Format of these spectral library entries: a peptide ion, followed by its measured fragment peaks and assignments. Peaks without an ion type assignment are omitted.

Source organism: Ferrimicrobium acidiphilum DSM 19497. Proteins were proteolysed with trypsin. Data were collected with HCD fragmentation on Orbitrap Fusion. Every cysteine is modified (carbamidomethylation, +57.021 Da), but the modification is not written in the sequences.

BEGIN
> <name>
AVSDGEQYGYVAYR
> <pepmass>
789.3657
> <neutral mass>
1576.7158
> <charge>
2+
peak,Ion m/z,RelativeIntensity,assignment
1,143.118,353,a2
2,171.113,231,b2
3,175.118,79,y1
4,338.183,105,y2
5,409.221,378,y3
6,508.289,297,y4
7,671.348,155,y5
8,687.301,147,b7
9,704.316,198,y12++
10,728.375,993,y6
11,891.439,878,y7
12,1019.494,752,y8
13,1148.540,216,y9
14,1205.562,556,y10
15,1320.592,371,y11
16,1407.626,999,y12
END
Chance of being right: 0.99

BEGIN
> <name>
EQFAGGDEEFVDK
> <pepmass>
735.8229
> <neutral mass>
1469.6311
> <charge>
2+
peak,Ion m/z,RelativeIntensity,assignment
1,129.066,68,internal AG
2,191.117,42,internal FA-CO
3,219.113,46,internal FA
4,240.098,187,b2-H2O
5,258.109,200,b2
6,262.141,83,y2
7,361.210,44,y3
8,387.167,396,b3-H2O
9,405.175,78,b3
10,458.205,97,b4-H2O
11,508.276,47,y4
12,533.234,44,b5
13,607.275,64,y11++
14,662.303,48,y12-H2O++
15,766.366,46,y6
16,881.400,50,y7
17,938.412,182,y8
18,995.435,999,y9
19,1066.472,585,y10
20,1213.539,608,y11
END
Chance of being right: 0.99